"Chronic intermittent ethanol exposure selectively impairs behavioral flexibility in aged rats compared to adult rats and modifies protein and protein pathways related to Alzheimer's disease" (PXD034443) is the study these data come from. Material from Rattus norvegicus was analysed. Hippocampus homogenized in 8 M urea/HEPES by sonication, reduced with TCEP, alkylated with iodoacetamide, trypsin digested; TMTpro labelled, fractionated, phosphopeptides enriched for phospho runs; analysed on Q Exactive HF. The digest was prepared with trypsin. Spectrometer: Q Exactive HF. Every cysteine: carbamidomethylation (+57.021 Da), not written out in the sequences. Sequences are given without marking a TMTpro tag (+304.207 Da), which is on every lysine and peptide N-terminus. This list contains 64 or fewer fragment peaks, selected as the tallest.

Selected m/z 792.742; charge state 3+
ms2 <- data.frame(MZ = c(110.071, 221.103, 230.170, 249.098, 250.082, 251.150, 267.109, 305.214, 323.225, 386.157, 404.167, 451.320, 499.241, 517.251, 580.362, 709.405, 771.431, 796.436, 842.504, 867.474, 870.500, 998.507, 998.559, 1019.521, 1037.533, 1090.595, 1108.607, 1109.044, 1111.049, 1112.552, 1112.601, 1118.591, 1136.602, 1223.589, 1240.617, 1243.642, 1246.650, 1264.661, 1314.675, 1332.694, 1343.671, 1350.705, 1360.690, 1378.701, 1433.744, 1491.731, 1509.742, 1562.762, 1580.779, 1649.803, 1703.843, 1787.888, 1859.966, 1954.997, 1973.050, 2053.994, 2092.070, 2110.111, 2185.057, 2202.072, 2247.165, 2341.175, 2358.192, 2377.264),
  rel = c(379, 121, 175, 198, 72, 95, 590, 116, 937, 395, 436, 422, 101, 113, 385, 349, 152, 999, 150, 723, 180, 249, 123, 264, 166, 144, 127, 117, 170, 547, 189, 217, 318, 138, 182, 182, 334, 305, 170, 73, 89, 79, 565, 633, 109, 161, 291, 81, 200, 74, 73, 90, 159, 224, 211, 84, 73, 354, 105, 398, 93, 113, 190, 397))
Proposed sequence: EHHLSEVQNMASEEK - 0.99
PTMs: only the fixed ones; Molecular formula: C88[13C]14H164N24[15N]4O34S; Cleavages seen: 9 of 14; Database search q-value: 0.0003; Protein match: Isocitrate dehydrogenase [NAD] subunit beta, mitochondrial (Idh3B, Q68FX0); Protein's organism: Rattus norvegicus; Residues the ladder does not order: E1-E6
Identified fragments: 451.32 = y1 | 580.36 = y2 | 709.41 = y3 | 796.44 = y4 | 867.47 = y5 | 998.51 = y6 | 1112.55 = y7 | 1240.62 = y8 | 1037.53 = b6 | 1136.60 = b7 | 1264.66 = b8 | 1378.70 = b9 | 1509.74 = b10 | 1580.78 = b11 | 1223.59 = y8-17 | 1787.89 = y13-18 | 1019.52 = b6-18 | 1118.59 = b7-18 | 1246.65 = b8-18 | 1360.69 = b9-18 | 1491.73 = b10-18 | 1562.76 = b11-18 | 1649.80 = b12-18 | 1108.61 = a7 | 1350.71 = a9 | 251.15 = internal HL | 110.07 = Imm-H | 305.21 = whole tag